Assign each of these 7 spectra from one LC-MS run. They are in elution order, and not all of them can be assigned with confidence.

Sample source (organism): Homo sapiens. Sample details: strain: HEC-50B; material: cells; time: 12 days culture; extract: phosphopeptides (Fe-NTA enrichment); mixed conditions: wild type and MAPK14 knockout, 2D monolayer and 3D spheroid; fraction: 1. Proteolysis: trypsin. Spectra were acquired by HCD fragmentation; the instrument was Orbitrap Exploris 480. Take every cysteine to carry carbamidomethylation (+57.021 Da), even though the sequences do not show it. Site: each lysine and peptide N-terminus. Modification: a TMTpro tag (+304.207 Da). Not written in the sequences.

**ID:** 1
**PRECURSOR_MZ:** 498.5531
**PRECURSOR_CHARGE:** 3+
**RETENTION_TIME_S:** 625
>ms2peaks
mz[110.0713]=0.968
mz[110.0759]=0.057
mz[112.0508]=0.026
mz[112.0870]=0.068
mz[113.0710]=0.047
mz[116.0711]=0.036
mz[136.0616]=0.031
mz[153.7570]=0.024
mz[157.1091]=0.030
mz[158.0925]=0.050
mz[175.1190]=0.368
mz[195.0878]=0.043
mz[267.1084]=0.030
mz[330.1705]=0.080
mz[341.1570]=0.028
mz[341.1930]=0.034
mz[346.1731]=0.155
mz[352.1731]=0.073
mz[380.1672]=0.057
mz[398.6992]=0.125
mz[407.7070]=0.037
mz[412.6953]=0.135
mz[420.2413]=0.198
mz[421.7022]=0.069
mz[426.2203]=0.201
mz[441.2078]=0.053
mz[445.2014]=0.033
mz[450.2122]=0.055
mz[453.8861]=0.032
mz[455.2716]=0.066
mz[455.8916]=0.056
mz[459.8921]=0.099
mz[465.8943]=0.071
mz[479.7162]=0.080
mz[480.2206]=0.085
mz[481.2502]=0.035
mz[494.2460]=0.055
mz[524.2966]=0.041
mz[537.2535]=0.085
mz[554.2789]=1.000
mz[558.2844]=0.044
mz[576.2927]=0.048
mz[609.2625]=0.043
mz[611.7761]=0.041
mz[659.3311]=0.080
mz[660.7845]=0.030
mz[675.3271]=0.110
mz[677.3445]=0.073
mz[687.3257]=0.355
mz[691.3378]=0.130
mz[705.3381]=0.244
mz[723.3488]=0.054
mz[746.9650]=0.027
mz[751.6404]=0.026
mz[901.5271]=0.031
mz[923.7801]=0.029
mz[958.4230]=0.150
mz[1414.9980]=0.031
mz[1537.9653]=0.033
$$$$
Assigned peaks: 175.1190 y1; 426.2203 y4; 554.2789 y6; 691.3378 y7; 346.1731 y7++; 420.2413 b1; 157.1091 y1-H2O; 158.0925 y1-NH3; 352.1731 y3-NH3; 537.2535 y6-NH3; 445.2014 y9-H3PO4++; 576.2927 b3-H3PO4; 705.3381 b4-H3PO4; 421.7022 b5-H3PO4++; 450.2122 b6-H3PO4++; 465.8943 p-H3PO4+++; 195.0878 int. HG; 267.1084 int. EH; 110.0713 immonium H; 112.0870 immonium R-NH3
Peptide call: DSS(ph)EHGAGGHR
Conf.: fairly high, 85%
Runners-up: DS(ph)SEHGAGGHR - very low, 10%
The doubt is over which residue is modified.
PTMs: phosphorylation on S3; Theoretical neutral mass: 1492.6381 Da; Matched intensity: 61%; Order not fixed by the main ion series: S2-E4, G6-A7, G8-H10

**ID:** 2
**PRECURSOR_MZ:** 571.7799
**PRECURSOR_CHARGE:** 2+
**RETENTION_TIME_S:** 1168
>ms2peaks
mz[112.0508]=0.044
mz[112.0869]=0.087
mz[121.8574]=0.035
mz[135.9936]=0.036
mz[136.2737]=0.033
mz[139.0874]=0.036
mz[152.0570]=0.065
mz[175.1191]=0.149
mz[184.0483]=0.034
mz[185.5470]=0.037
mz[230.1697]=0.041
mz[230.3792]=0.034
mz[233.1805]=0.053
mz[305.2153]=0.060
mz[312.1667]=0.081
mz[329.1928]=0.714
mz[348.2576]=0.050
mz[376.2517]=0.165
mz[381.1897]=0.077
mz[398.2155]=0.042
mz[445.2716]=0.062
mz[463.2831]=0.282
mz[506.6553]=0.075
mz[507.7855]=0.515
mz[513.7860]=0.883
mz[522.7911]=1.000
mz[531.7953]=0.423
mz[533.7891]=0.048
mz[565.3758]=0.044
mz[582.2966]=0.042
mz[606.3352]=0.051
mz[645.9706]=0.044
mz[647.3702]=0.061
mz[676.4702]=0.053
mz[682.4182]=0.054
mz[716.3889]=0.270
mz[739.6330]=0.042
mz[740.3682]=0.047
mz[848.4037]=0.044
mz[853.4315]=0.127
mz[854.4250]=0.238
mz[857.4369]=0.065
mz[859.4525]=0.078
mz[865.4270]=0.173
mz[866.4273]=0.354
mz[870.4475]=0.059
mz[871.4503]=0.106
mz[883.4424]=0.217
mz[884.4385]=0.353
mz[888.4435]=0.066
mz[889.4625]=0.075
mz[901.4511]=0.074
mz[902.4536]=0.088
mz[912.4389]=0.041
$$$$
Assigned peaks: 175.1191 y1; 329.1928 y3; 376.2517 b1; 463.2831 b2; 647.3702 b4; 312.1667 y3-NH3; 398.2155 y4-H3PO4; 582.2966 y6-H3PO4; 445.2716 b2-H2O; 716.3889 b5-H3PO4; 348.2576 a1; 522.7911 p-H3PO4++; 112.0869 immonium R-NH3; 305.2153 cleaved tag
Peptide call: ASPSS(ph)PGR
Conf.: medium, 75%
Runners-up: nothing close

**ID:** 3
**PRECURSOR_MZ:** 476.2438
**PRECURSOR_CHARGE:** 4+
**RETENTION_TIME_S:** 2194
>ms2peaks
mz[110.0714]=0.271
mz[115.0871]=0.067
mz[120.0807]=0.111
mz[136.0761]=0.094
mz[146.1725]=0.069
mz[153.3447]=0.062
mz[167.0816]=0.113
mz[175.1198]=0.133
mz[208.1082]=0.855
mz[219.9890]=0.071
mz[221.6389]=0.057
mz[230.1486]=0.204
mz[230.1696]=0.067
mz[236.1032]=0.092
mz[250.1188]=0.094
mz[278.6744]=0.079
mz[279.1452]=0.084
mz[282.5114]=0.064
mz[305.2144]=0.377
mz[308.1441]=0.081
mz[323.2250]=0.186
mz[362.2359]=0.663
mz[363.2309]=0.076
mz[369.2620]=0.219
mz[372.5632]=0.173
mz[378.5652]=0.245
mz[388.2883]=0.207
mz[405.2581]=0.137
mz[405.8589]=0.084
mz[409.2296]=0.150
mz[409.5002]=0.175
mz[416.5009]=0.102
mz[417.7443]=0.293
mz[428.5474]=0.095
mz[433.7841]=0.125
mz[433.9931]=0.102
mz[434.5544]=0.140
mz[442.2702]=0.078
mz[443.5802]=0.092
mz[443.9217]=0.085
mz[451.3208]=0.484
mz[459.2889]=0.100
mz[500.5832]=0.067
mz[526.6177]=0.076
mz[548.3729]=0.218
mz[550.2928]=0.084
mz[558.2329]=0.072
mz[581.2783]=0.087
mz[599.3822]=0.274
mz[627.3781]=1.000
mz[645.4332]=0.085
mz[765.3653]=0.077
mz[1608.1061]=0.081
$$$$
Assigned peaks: 451.3208 y1; 548.3729 y2; 362.2359 b1; 459.2889 b2; 305.2144 cleaved tag
Peptide call: GPPPRS(ph)GGPS(ph)PK
Conf.: medium, 75%
Runners-up: nothing close

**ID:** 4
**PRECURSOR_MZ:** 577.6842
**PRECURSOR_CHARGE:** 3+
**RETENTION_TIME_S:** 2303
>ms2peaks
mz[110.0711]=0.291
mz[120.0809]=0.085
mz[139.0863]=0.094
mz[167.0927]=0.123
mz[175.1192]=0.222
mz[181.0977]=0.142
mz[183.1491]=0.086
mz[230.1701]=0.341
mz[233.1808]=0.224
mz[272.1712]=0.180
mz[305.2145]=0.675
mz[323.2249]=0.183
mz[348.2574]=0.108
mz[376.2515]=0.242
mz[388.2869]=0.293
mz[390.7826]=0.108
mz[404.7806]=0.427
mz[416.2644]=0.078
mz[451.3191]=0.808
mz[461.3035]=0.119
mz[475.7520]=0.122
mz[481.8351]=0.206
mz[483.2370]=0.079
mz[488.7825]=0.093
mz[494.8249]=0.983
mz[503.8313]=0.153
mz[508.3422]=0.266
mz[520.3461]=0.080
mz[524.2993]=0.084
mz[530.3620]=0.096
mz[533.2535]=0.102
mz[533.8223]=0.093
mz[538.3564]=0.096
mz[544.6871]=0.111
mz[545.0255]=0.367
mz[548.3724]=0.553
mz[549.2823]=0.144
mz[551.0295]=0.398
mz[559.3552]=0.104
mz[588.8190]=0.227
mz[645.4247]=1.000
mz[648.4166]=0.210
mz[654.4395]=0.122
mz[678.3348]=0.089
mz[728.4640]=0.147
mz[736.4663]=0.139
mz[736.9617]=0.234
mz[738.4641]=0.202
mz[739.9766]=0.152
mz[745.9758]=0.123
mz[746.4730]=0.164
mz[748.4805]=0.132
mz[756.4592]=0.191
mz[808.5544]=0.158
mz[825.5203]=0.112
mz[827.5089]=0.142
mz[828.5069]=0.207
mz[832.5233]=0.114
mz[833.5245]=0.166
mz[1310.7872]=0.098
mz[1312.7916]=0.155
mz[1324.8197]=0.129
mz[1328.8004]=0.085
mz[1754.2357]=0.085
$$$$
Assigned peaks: 451.3191 y1; 548.3724 y2; 645.4247 y3; 376.2515 b1; 808.5544 b2; 404.7806 b2++; 530.3620 y2-H2O; 728.4640 y4-H3PO4; 825.5203 y5-H3PO4; 494.8249 b4-H3PO4++; 348.2574 a1; 545.0255 p-H3PO4+++; 305.2145 cleaved tag
Peptide call: AKPT(ph)PPK
Conf.: fairly high, 90%
Runners-up: nothing close
PTMs: phosphorylation on T4; Theoretical neutral mass: 1730.0313 Da; Matched intensity: 42%; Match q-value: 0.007; Order not fixed by the main ion series: P3-T4

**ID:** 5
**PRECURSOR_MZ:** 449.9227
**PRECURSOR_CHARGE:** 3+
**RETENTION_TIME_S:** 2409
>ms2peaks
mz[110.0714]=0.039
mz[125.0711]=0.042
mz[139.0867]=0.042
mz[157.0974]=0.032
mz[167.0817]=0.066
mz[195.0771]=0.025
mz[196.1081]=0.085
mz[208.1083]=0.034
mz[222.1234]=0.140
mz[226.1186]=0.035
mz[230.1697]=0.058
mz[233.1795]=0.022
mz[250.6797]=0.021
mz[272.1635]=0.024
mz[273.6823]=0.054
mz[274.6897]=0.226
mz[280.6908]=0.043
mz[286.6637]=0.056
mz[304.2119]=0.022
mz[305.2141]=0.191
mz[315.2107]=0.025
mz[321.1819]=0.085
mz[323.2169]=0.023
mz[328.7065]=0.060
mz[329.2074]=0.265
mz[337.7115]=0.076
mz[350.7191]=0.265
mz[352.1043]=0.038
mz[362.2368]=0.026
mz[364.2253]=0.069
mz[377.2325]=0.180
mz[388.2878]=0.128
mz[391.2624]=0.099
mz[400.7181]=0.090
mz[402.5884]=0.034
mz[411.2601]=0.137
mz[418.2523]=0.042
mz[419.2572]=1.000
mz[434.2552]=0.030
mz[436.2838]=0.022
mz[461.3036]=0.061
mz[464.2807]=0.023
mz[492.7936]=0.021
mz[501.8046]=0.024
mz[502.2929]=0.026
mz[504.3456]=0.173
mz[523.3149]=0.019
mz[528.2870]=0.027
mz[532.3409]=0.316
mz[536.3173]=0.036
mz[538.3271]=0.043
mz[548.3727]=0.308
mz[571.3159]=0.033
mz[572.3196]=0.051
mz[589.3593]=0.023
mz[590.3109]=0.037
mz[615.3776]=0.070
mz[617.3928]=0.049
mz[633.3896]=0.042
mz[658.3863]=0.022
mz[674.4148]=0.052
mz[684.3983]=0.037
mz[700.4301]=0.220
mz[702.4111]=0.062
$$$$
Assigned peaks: none made
Peptide call: no confident match

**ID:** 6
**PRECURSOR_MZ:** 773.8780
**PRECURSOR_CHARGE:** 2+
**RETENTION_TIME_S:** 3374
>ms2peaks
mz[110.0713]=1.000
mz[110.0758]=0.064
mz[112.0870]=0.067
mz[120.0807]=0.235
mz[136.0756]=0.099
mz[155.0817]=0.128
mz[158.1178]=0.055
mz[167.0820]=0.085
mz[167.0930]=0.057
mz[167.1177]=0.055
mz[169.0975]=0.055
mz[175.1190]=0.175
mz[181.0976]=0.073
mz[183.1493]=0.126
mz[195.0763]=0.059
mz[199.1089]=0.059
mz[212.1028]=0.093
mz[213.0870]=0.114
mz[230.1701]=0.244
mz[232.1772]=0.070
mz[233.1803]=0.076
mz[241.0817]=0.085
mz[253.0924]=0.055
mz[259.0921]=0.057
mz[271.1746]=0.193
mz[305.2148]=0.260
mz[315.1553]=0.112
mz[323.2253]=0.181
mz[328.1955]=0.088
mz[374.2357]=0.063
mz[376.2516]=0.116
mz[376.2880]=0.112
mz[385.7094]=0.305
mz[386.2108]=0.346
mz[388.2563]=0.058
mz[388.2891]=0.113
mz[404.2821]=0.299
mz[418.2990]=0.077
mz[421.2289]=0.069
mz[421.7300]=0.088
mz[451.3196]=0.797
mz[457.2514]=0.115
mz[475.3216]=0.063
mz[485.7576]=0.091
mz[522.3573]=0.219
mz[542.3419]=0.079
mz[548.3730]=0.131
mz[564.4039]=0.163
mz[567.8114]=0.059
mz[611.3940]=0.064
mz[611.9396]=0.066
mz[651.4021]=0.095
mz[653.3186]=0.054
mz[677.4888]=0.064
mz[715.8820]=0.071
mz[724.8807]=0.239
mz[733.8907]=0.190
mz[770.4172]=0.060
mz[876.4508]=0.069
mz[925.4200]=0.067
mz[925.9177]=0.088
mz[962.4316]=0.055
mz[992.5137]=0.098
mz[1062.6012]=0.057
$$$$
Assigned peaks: none made
Peptide call: no reliable match

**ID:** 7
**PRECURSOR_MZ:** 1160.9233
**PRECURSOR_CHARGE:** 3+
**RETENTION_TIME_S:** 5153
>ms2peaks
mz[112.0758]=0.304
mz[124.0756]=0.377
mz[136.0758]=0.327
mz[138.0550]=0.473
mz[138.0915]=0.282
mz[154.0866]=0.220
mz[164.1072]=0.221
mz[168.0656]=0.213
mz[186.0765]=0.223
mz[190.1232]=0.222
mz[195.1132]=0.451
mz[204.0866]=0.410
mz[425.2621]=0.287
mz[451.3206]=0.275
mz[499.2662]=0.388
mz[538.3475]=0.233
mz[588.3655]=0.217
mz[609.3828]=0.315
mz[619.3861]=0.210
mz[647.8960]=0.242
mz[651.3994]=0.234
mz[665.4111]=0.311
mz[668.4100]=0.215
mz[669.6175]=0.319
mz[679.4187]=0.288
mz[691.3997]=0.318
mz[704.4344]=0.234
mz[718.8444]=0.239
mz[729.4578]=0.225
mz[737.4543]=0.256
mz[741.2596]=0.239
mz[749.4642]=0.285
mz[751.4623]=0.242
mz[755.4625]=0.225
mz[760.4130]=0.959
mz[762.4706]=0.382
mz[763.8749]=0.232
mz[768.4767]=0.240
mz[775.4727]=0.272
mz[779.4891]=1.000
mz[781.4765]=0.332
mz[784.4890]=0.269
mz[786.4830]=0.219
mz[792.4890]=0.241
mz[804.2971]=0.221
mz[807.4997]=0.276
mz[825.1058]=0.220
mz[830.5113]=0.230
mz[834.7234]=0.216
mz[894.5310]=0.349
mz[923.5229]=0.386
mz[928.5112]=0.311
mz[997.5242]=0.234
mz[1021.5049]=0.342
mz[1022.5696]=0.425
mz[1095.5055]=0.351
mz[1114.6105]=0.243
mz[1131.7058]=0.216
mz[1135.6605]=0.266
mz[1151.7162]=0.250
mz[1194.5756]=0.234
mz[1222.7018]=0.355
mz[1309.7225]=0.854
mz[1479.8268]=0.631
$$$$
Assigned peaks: none made
Peptide call: unidentified